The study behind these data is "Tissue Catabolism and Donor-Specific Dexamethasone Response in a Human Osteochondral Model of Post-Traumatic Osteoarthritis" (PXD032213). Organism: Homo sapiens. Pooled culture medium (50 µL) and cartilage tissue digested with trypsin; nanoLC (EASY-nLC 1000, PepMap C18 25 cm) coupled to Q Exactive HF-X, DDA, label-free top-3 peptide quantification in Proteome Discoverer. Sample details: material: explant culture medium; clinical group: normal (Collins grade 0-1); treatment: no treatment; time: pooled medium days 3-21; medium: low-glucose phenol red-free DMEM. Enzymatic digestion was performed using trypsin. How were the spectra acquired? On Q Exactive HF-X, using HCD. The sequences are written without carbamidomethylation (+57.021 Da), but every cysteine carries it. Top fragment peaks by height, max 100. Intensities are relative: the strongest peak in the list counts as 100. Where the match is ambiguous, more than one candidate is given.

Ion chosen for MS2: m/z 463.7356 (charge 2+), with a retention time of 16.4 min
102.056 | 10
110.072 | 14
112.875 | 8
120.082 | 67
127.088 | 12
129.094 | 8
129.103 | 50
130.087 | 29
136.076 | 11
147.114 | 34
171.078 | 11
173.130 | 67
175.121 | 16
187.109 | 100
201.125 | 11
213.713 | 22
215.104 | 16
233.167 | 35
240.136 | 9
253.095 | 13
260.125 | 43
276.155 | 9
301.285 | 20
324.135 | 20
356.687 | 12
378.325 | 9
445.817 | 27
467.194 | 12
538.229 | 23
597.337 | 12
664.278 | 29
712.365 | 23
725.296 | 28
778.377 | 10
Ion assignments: 102.06 E immonium | 110.07 H immonium | 129.10 y(1)-H2O | 130.09 y(1)-NH3 | 147.11 y(1) | 187.11 a(2) | 215.10 b(2) | 276.16 y(2) | 324.14 int(DHA) | 356.69 y(6) 2+ | 467.19 b(4) | 538.23 b(5) | 597.34 y(5) | 712.37 y(6)
Suggested sequence: DVDHAIEK (0.99)
Explained intensity: 44%; Backbone bonds with an ion: 6 of 7; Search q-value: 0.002; Protein: Interstitial collagenase (MMP1, P03956); Residues: 129-136; Species: Homo sapiens; Precursor neutral mass: 925.457 Da